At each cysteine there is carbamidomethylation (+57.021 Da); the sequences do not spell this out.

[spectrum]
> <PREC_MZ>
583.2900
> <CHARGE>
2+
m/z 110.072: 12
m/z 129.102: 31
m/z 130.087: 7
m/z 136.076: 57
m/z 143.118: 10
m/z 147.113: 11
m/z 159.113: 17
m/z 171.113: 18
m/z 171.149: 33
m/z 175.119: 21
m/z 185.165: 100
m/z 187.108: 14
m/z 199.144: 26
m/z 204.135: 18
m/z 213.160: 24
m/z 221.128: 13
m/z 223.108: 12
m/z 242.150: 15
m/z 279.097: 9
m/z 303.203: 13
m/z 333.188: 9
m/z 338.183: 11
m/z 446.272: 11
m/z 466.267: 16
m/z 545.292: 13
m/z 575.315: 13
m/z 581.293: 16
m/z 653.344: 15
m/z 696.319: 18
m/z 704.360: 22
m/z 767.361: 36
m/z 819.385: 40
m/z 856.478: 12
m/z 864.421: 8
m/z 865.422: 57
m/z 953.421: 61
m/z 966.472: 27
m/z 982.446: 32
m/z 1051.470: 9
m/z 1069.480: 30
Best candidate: LVGEAN(deam)DYVGK
Probability correct: 99%
Close rivals: none found
PTMs: deamidation on N6; Matched intensity: 47%; Bond coverage: 8 of 10; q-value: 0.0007; Precursor neutral mass: 1164.565 Da
Peak assignments: y1-H2O 129.102, y1-NH3 130.087, imm Y 136.076, y1 147.113, a2 185.165, y2-NH3 187.108, y2 204.135, b2 213.160, int DY 279.097, y3 303.203, y4 466.267, y5 581.293, y6 696.319, y7 767.361, y9 953.421

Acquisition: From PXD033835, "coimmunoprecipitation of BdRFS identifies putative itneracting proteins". Species: Brachypodium distachyon. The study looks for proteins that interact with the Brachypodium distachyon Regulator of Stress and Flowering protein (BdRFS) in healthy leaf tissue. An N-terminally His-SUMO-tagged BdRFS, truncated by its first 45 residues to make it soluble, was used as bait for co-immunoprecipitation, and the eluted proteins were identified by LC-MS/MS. Recorded for this sample: material: leaf; health: healthy; extract: co-immunoprecipitation eluate, in-gel trypsin digest. Enzymatic digestion was performed using trypsin. Analysis was carried out on Q Exactive HF. Processing: isotope clusters collapsed and converted to charge 1; other peaks left as measured.